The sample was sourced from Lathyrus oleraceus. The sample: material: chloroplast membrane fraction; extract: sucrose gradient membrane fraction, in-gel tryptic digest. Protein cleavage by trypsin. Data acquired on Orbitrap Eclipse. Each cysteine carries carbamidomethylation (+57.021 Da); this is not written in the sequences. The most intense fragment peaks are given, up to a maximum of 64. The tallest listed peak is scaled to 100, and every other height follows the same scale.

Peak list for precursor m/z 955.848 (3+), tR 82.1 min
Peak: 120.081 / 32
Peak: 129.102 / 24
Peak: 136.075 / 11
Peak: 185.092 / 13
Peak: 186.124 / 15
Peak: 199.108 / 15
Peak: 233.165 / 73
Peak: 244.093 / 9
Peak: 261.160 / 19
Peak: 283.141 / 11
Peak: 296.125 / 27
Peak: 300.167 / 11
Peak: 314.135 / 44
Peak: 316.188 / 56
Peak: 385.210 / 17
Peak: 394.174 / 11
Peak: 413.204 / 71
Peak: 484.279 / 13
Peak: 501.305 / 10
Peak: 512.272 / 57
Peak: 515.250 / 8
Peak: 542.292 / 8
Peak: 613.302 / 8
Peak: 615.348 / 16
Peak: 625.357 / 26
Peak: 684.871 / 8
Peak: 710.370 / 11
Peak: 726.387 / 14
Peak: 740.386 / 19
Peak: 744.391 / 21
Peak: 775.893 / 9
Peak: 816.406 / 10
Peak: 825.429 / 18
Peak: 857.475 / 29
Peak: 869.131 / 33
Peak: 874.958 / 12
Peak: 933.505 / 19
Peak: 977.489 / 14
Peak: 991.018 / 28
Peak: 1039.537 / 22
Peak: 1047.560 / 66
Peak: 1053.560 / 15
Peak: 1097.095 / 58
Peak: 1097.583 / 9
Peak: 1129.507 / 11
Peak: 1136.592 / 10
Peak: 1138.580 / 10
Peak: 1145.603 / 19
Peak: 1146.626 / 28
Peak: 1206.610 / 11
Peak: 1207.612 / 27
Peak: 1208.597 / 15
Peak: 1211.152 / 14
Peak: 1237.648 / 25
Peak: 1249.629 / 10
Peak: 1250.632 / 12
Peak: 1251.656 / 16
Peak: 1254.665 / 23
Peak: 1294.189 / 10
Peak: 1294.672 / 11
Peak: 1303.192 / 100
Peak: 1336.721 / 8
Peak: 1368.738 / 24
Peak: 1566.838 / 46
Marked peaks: {"y3": 316.188, "y5": 501.305, "y6": 615.348, "y7": 744.391, "y8": 857.475, "y13": 1368.738, "y13^2+": 684.871, "y15": 1566.838, "y18^2+": 933.505, "y19^2+": 991.018, "y20^2+": 1047.560, "y21^2+": 1097.095, "y22^2+": 1146.626, "y23^2+": 1211.152, "y24^2+": 1254.665, "y25^2+": 1303.192, "y25^3+": 869.131, "b2": 261.160, "y5-17": 484.279, "y7-18": 726.387, "y25-18^2+": 1294.189, "y25-17^2+": 1294.672, "a2": 233.165, "int PS": 185.092, "int GK": 186.124, "int PT": 199.108, "int EN": 244.093, "int PSE-18": 296.125, "int NGK": 300.167, "int PSE": 314.135, "int PSEV": 413.204, "int PSEVV": 512.272, "int PSEVVI": 625.357, "imm. F": 120.081}
Rank 1: IFPSEVVIDNGKPTPSEVVIENGKPTV
Est. probability: 0.99
Modified residues: none
Share of listed intensity explained: 72%
Bond coverage: 15 of 26
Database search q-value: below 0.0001
From protein: Sulfoquinovosyl transferase sqd2 (KIW84_076735, A0A9D4VZ11)
Position in protein: 514-540
Organism: Pisum sativum